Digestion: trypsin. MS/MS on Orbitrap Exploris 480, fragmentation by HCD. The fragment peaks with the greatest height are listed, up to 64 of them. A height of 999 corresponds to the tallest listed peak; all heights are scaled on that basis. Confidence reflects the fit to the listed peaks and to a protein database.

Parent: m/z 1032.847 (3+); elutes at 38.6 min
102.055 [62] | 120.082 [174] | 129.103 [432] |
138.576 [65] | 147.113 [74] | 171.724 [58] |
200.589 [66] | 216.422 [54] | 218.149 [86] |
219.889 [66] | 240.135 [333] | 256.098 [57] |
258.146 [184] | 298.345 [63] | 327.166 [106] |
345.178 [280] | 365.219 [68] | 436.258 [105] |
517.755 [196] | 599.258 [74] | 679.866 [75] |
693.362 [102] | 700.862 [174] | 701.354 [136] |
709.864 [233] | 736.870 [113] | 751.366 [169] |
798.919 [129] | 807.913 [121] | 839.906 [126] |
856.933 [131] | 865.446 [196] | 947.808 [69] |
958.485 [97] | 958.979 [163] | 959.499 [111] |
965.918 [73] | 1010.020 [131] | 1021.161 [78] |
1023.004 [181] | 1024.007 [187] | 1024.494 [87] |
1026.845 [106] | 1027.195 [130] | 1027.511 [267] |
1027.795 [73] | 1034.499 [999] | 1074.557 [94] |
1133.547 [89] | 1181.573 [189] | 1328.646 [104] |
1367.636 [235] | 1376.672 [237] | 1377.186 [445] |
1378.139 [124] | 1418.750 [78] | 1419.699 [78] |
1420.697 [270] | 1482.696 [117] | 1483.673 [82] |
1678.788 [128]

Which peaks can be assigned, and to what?
y1 = 147.113, y2 = 218.149, y3 = 365.219, y4 = 436.258, y7 = 751.366, y9 = 1034.499, y9++ = 517.755, y10 = 1181.573, y11 = 1367.636, y12 = 1482.696, y14 = 1678.788, y14++ = 839.906, y19++ = 1133.547, y23++ = 1376.672, b2 = 258.146, b3 = 345.178, b12++ = 709.864, b14++ = 807.913, b15++ = 865.446, b16++ = 958.485, y1-H2O = 129.103, b2-H2O = 240.135, b3-H2O = 327.166, b6-NH3 = 701.354, b12-H2O++ = 700.862, b14-H2O++ = 798.919, b15-NH3++ = 856.933, b17-H2O++ = 1023.004, a1 = 102.055, prec-H2O+++ = 1026.845, immonium F = 120.082, b16++ M+1 = 958.979, y23++ M+1 = 1377.186

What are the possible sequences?
EKSPYLLQHAHNPVDWFPWGEEAFAK
Confidence in the match: confident, 99%

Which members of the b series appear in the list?
b2, b3, b12, b14, b15 and b16.

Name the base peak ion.
Identity of m/z 1034.499: y9 - the last 9 residues (PWGEEAFAK), charge 1+.

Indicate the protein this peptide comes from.
Thioredoxin domain-containing protein (C3Y92_11335, A0A4P6HKX5, Solidesulfovibrio carbinolicus), residues 12 to 37.

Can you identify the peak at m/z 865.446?
m/z 865.446, ion b15++, the first 15 residues (EKSPYLLQHAHNPVD), charge 2+.